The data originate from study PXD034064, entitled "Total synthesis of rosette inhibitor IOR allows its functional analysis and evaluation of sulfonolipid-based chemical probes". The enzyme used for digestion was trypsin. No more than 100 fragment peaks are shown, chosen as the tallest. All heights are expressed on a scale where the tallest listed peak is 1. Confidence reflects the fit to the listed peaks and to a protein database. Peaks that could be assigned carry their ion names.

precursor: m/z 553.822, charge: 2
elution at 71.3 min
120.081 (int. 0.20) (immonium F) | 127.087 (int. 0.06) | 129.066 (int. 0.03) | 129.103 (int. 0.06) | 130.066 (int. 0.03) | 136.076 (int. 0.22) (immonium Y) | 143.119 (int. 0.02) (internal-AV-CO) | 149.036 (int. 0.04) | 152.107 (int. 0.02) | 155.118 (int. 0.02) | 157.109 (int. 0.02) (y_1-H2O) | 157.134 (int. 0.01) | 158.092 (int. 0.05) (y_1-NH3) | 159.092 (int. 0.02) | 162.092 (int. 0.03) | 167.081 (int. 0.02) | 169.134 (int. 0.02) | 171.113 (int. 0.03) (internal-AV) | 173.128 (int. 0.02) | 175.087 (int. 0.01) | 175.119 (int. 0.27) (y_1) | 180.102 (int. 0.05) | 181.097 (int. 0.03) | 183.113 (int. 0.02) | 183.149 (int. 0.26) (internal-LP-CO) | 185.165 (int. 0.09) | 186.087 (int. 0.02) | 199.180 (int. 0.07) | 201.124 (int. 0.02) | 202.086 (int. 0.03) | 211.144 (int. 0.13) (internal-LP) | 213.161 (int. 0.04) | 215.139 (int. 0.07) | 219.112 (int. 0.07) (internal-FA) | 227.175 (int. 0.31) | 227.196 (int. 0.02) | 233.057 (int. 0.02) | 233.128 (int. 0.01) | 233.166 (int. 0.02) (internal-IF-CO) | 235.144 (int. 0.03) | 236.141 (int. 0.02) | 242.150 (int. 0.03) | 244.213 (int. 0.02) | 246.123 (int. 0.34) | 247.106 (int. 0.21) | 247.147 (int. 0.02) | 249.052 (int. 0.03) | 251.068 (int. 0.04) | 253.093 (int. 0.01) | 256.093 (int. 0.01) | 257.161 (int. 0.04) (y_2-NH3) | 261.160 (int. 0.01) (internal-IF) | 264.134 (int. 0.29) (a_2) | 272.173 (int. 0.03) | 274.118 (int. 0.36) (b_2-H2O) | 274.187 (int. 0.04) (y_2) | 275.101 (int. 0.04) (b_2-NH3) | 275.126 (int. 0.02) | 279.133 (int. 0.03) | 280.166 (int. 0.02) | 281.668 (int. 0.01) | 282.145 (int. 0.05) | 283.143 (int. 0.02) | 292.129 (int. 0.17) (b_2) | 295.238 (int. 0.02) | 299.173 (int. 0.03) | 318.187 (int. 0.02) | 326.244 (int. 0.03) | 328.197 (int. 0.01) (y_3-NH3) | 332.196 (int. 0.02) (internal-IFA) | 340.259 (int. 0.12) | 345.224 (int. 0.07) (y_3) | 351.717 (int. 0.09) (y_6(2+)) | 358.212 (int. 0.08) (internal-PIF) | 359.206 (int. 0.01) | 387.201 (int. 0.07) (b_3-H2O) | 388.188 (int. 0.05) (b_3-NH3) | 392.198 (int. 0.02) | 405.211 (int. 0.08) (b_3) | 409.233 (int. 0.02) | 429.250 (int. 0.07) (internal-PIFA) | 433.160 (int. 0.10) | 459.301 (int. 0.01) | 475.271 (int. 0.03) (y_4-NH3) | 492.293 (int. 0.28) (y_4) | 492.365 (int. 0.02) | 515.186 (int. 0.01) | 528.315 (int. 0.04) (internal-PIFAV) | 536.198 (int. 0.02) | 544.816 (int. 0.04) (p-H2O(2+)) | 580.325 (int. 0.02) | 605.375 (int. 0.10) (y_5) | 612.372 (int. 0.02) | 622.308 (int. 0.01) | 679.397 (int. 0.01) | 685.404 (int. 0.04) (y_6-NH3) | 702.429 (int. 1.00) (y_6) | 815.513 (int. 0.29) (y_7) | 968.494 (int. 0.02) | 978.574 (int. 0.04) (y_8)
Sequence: QYLPIFAVR
Reliability: secure
Modified residues: none
Share of listed intensity explained: 64%
Cleavages seen: 8 of 8
Source protein: RNA helicase (PTSG_00412, F2TWE6)
Position in protein: 635-643
Taxon: Salpingoeca rosetta
Observed mass: 1105.629 Da